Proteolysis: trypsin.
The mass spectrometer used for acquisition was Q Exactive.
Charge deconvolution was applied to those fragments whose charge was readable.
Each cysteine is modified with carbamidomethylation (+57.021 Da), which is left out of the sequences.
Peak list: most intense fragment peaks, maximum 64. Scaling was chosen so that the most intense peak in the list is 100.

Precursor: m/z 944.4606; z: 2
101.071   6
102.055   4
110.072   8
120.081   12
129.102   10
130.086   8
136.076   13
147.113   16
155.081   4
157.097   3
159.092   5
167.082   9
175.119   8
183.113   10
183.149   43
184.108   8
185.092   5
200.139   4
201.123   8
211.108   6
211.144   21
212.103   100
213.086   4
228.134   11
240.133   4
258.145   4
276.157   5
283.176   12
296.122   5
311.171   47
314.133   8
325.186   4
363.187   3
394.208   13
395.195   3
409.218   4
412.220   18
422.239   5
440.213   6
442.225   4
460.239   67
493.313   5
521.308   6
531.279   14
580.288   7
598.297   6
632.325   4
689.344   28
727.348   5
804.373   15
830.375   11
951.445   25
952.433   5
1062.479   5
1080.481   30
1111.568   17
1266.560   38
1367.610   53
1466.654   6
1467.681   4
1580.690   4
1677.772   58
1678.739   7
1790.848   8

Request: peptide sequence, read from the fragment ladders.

The precursor appears at m/z 944.4606 with charge 2+; its neutral mass is 1886.907 Da.

y-ion series, C-terminus onward, starting at 19.018 (water plus a proton):
y1 147.113: +128.095 = K
y2 276.157: +129.044 = E
y3 363.187: +87.030 = S
y4 460.239: +97.052 = P
y5 531.279: +71.040 = A
y6 632.325: +101.046 = T
y7 689.344: +57.019 = G
y8 804.373: +115.029 = D
y9 951.445: +147.072 = F
y10 1080.481: +129.036 = E
y11 1266.560: +186.079 = W
y12 1367.610: +101.050 = T
y? 1677.772: +310.162 = an unresolved gap
y? 1790.848: +113.076 = L/I
Final y -> MH+: 97.07 = P

b-ion ladder, read starting at the N-terminus, from a single proton (1.007):
b2 211.144: +210.137 = a gap, perhaps L/I + P
b4 422.239: +211.095 = a gap, perhaps N + P
b5 521.308: +99.069 = V

Reading, N- to C-terminus: PL[gap 211.095]VTWEFDGTAPSEK (unresolved stretches are given as masses). Read L as L or I.

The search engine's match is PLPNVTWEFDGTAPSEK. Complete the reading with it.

PN weighs 211.096, for the gap of 211.095.
Calculated mass 1886.905 Da; observed 1886.907 Da.

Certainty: 99%
Fragment annotation: 212.103: internal-PN | 460.239: y4 | 1677.772: y15 | 1367.610: y12 | 311.171: internal-PNV | 183.149: a2 | 1266.560: y11 | 1080.481: y10 | 689.344: y7 | 951.445: y9 | 211.144: b2 | 412.220: internal-PNVT | 147.113: y1 | 804.373: y8 | 531.279: y5 | 120.081: imm(F) | 129.102: y1-H2O | 183.113: internal-VT-H2O | 167.082: internal-PS-H2O | 201.123: internal-VT | 184.108: internal-PN-CO | 1790.848: y16 | 130.086: y1-NH3 | 314.133: internal-PSE | 521.308: b5 | 598.297: internal-PNVTW | 296.122: internal-PSE-H2O | 159.092: imm(W) | 276.157: y2 | 185.092: internal-PS | 493.313: a5 | 1062.479: y10-H2O | 422.239: b4 | 325.186: internal-LPN | 258.145: y2-H2O | 632.325: y6 | 442.225: y4-H2O | 102.055: imm(E) | 363.187: y3 | 157.097: internal-PS-CO